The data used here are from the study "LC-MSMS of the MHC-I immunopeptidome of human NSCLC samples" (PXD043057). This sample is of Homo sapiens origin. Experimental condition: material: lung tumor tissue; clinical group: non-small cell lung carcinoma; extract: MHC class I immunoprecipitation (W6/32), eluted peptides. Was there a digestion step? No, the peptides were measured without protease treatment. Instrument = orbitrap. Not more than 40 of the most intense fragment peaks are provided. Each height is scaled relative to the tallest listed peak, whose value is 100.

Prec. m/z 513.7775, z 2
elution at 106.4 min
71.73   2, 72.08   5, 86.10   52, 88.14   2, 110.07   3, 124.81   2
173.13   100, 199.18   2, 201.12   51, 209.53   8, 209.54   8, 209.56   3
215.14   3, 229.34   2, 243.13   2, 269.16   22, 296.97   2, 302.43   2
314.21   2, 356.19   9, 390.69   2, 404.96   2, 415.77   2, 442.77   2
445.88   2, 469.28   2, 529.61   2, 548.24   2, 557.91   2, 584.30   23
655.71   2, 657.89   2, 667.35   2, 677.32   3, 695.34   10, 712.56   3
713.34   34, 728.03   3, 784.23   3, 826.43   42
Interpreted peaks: imm(L/I) (86.10), imm(H) (110.07), a2 (173.13), b2 (201.12), internal-LE-CO (215.14), internal-LE (243.13), y2 (269.16), b3 (314.21), y3 (356.19), y4 (469.28), y5 (584.30), y6-H2O (695.34), y6 (713.34), y7 (826.43)
Peptide: SLLEDLSHI
Estimated confidence: firm, 99%
Mods: none; Bond coverage: 6 of 8; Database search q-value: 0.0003; Species: Homo sapiens; Stretches of unproven order: S1-L2, H8-I9